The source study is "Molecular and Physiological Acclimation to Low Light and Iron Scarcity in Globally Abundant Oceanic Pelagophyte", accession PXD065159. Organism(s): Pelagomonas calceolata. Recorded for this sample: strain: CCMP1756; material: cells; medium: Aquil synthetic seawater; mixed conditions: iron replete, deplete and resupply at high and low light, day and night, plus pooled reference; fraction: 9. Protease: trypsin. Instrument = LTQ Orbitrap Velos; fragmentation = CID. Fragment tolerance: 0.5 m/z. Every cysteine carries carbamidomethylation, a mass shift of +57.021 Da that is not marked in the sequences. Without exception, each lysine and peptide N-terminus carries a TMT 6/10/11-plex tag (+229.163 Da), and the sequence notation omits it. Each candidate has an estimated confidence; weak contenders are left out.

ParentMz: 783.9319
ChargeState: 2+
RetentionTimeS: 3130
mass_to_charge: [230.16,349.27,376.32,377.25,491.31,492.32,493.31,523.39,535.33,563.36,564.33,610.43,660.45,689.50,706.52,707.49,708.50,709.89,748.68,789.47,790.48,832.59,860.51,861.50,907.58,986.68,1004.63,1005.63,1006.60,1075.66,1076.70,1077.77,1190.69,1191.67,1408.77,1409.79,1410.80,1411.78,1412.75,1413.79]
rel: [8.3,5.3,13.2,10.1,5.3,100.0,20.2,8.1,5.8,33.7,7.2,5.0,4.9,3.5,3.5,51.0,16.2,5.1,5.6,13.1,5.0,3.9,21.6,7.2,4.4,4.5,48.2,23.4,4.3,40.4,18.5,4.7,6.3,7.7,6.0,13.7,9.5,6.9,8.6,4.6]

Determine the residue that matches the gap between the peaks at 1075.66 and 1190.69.
Observed 115.03, residue mass 115.03, matched to aspartate (D).

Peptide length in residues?
10 amino acid residues.

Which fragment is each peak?
y1 (376.32); y2 (523.39); y3 (610.43); y4 (707.49); y6 (907.58); y7 (1004.63); y8 (1075.66); y9 (1190.69); b1 (377.25); b2 (492.32); b3 (563.36); b4 (660.45); b5 (789.47); b6 (860.51); b9 (1191.67); y4-18 (689.50); y7-18 (986.68); a1 (349.27); a3 (535.33); a6 (832.59); b2+i (493.31); b3+i (564.33); y4+i (708.50); b5+i (790.48); b6+i (861.50); y7+i (1005.63); y8+i (1076.70)

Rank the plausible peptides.
FDAPEAPSFK
Estimated probability: 99%

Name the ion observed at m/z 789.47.
The ion at m/z 789.47 is b5, corresponding to the first 5 residues (FDAPE), charge 1+.